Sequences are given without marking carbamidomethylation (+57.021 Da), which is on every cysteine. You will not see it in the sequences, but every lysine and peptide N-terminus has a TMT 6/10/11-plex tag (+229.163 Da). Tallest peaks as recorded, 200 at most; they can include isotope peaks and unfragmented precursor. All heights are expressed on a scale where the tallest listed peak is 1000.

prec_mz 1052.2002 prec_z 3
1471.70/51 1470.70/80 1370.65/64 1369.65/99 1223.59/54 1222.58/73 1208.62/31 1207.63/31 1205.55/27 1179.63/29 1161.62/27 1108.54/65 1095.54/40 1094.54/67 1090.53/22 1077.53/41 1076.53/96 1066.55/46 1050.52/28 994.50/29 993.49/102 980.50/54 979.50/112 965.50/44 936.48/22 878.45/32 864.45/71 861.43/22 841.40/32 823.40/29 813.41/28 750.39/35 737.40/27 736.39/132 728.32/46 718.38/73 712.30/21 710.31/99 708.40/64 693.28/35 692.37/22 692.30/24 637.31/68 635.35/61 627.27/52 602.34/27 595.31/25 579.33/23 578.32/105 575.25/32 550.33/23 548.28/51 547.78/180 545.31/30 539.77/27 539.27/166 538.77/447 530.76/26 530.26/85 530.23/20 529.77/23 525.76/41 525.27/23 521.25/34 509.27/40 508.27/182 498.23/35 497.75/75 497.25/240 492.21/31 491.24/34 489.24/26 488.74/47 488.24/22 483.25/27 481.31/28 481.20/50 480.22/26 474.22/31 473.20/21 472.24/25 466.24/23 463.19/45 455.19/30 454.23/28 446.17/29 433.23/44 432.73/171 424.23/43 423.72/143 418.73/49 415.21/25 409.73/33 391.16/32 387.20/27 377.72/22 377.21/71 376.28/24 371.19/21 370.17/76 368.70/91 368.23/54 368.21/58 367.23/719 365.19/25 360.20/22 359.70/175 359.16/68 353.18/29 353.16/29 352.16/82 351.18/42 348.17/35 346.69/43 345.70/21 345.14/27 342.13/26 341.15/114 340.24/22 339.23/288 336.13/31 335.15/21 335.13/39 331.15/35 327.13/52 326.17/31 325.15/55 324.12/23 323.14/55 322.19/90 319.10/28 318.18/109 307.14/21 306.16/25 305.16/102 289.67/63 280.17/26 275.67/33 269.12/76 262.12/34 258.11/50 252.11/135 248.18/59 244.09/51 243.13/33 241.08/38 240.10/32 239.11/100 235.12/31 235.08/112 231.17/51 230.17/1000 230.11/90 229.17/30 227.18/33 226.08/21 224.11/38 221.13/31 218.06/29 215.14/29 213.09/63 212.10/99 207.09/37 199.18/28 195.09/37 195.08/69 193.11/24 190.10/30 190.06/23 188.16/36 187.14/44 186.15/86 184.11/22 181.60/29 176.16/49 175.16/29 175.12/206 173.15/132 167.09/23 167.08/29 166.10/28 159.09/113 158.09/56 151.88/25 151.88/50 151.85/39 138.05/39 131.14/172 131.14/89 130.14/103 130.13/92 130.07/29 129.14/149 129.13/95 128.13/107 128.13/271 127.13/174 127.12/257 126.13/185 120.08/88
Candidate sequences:
1. HPNGTQETILLNHTFNETQIEWFR	0.99
Modified residues: only the fixed ones | Calculated monoisotopic mass: 3153.5835 Da | Intensity explained: 77% | Bonds covered: 19 of 23 | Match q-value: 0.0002 | Source protein: Aconitate hydratase, mitochondrial (Aco2, Q9ER34) | Organism: Rattus norvegicus | Measured neutral mass: 3153.579 Da | Residues the ladder does not order: P2-N3, L10-H13
Annotation: 120.08: F immonium | 126.13: reporter | 127.12: reporter | 127.13: reporter | 128.13: reporter | 128.13: reporter | 129.13: reporter | 129.14: reporter | 130.13: reporter | 130.14: reporter | 131.14: reporter | 131.14: reporter | 158.09: y1-NH3 | 159.09: W immonium | 175.12: y1 | 184.11: internal PN-CO | 187.14: internal TI-CO | 199.18: internal IL-CO | 212.10: internal PN | 215.14: internal TI | 224.11: internal NH-CO | 226.08: internal NE-H2O | 227.18: internal IL | 230.11: internal TQ | 230.17: whole tag | 231.17: whole tag isotope | 239.11: internal HT | 240.10: internal QE-H2O | 243.13: internal IE | 244.09: internal NE | 252.11: internal NH | 258.11: internal QE | 262.12: internal FN | 269.12: internal PNG | 289.67: b3 2+ | 305.16: y2-NH3 | 318.18: b4 2+ | 322.19: y2 | 327.13: internal NET-H2O | 335.15: internal NHT-H2O | 339.23: a1 | 340.24: a1 isotope | 341.15: internal TQE-H2O | 345.14: internal NET | 353.16: internal NHT | 353.18: internal QIE-H2O | 359.16: internal TQE | 359.70: b5-H2O 2+ | 360.20: b5-H2O 2+ isotope | 365.19: internal LNH | 367.23: b1 | 368.23: b1 isotope | 368.70: b5 2+ | 370.17: internal PNGT | 371.19: internal QIE | 391.16: internal FNE | 423.72: b6-H2O 2+ | 424.23: b6-H2O 2+ isotope | 432.73: b6 2+ | 433.23: b6 2+ isotope | 463.19: internal EWF | 466.24: internal LNHT | 472.24: internal QETI | 473.20: internal NETQ | 488.24: b7-H2O 2+ | 488.74: b7-NH3 2+ | 489.24: b7-NH3 2+ isotope | 491.24: y3-NH3 | 492.21: internal TFNE | 497.25: b7 2+ | 497.75: b7 2+ isotope | 498.23: internal PNGTQ | 508.27: y3 | 509.27: y3 isotope | 538.77: b8-H2O 2+ | 539.27: b8-H2O 2+ isotope | 539.77: b8-H2O 2+ 2nd isotope | 547.78: b8 2+ | 548.28: b8 2+ isotope | 550.33: a3 | 578.32: b3 | 579.33: b3 isotope | 595.31: b9-H2O 2+ | 627.27: internal PNGTQE | 635.35: b4 | 637.31: y4 | 708.40: b11-H2O 2+ | 718.38: b5-H2O | 736.39: b5 | 737.40: b5 isotope | 750.39: y5 | 861.43: y6-NH3 | 864.45: b6 | 878.45: y6 | 965.50: a7 | 979.50: y7 | 980.50: y7 isotope | 993.49: b7 | 994.50: b7 isotope | 1066.55: a8 | 1076.53: b8-H2O | 1077.53: b8-H2O isotope | 1090.53: y8-H2O | 1094.54: b8 | 1095.54: b8 isotope | 1108.54: y8 | 1179.63: a9 | 1205.55: y9-NH3 | 1207.63: b9 | 1208.62: b9 isotope | 1222.58: y9 | 1223.59: y9 isotope | 1369.65: y10 | 1370.65: y10 isotope | 1470.70: y11 | 1471.70: y11 isotope

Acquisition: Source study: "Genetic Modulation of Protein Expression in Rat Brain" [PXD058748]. Sample origin: Rattus norvegicus. Recorded for this sample: material: whole brain. Digestion protease: trypsin. Tandem mass spectra were obtained on Orbitrap Fusion by means of HCD fragmentation.